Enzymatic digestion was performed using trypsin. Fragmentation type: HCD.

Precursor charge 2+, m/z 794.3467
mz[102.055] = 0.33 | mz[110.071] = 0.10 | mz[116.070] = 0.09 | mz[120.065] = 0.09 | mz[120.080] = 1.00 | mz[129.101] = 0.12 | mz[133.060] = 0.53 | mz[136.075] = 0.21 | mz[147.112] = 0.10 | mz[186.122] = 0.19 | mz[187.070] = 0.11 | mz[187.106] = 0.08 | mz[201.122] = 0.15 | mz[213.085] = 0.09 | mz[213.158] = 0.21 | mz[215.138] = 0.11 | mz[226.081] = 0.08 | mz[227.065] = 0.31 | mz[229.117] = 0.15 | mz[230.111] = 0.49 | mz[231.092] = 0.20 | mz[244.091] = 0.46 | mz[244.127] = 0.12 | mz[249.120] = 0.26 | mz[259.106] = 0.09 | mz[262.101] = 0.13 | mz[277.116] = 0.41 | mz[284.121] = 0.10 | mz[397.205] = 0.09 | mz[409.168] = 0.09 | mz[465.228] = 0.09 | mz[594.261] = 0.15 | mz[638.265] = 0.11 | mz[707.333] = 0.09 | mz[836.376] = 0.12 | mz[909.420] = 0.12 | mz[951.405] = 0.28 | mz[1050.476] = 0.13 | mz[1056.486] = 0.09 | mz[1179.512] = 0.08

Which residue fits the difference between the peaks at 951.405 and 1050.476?
The difference is 99.071, which corresponds to valine (V), residue mass 99.068.

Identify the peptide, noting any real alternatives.
VFEAM[Oxidation]LEDVEFEN
Estimated confidence: 0.98
Not ruled out: nothing close

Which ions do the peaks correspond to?
133.06 (y1 +N) | 262.10 (y2 +E) | 409.17 (y3 +F) | 594.26 (b5) | 707.33 (b6 +L) | 836.38 (b7 +E) | 951.41 (b8 +D) | 1050.48 (b9 +V) | 1179.51 (b10 +E) | 244.09 (y2-H2O) | 102.06 (Imm-E) | 120.08 (Imm-F)

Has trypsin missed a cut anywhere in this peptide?
Missed cleavages: none.

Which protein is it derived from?
DUF1292 domain-containing protein (GXM18_20590, A0ABX6JC28), residues 76 to 88.